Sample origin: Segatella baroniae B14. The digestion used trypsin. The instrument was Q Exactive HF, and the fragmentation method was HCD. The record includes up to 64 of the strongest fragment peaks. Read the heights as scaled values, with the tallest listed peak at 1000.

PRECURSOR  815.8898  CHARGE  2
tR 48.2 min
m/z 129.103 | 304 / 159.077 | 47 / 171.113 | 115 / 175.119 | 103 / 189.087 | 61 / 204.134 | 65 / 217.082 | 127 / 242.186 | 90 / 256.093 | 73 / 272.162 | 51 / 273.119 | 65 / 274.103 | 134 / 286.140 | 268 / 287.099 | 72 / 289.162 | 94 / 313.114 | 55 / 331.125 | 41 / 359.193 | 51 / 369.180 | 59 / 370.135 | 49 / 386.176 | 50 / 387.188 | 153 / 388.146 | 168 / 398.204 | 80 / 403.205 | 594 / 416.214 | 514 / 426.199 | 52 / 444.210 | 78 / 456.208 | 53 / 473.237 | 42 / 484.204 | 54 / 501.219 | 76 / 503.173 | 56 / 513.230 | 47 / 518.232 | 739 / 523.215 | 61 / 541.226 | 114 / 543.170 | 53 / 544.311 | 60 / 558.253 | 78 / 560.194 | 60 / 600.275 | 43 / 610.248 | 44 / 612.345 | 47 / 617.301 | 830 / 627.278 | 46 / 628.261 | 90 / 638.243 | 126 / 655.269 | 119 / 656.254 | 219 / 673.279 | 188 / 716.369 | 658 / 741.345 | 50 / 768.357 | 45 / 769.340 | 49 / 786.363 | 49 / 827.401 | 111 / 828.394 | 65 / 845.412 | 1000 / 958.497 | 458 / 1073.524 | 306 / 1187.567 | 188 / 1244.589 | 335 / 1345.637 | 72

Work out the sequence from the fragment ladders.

The precursor is at m/z 815.8898, its charge is 2+, and its neutral mass is 1629.765 Da.

Reading the y ions from the C-terminus, with water plus a proton (19.018) as the start:
y1 175.119: +156.101 = R
y2 289.162: +114.043 = N
y3 403.205: +114.043 = N
y4 518.232: +115.027 = D
y5 617.301: +99.069 = V
y6 716.369: +99.068 = V
y7 845.412: +129.043 = E
y8 958.497: +113.085 = L/I
y9 1073.524: +115.027 = D
y10 1187.567: +114.043 = N
y11 1244.589: +57.022 = G
y12 1345.637: +101.048 = T
Remainder from the last y ion to MH+: 285.14 = a gap (could be E + R, or V + W, in either order)

Series: b; read from: N-terminus; start: a proton (1.007):
b2 171.113: +170.106 = a gap (could be A + V, or G + L/I, in either order)
b3 286.140: +115.027 = D
b4 387.188: +101.048 = T
b5 444.210: +57.022 = G
b6 558.253: +114.043 = N
b7 673.279: +115.026 = D
b8 786.363: +113.084 = L/I

The steps fix [gap 170.106]DTGNDLEVVDNNR, where a mass stands for residues that they leave open. Any L could be I.

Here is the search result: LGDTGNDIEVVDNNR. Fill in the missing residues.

LG accounts for the 170.106 gap (calc. 170.106).
Total: 1629.759 Da calculated, 1629.765 Da from the precursor.

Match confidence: very strong, 99%
Annotation: 175.119 is y1, 289.162 is y2, 403.205 is y3, 518.232 is y4, 617.301 is y5, 716.369 is y6, 845.412 is y7, 958.497 is y8, 1073.524 is y9, 1187.567 is y10, 1244.589 is y11, 1345.637 is y12, 171.113 is b2, 286.140 is b3, 387.188 is b4, 444.210 is b5, 558.253 is b6, 673.279 is b7, 786.363 is b8, 386.176 is y3-17, 600.275 is y5-17, 827.401 is y7-18, 369.180 is b4-18, 426.199 is b5-18, 541.226 is b6-17, 655.269 is b7-18, 656.254 is b7-17, 768.357 is b8-18, 769.340 is b8-17, 359.193 is a4, 416.214 is a5, 159.077 is TG internal, 189.087 is DT-28 internal, 217.082 is DT internal, 256.093 is GDT-18 internal, 273.119 is TGN internal, 274.103 is GDT internal, 287.099 is GND internal, 331.125 is GDTG internal, 388.146 is DTGN internal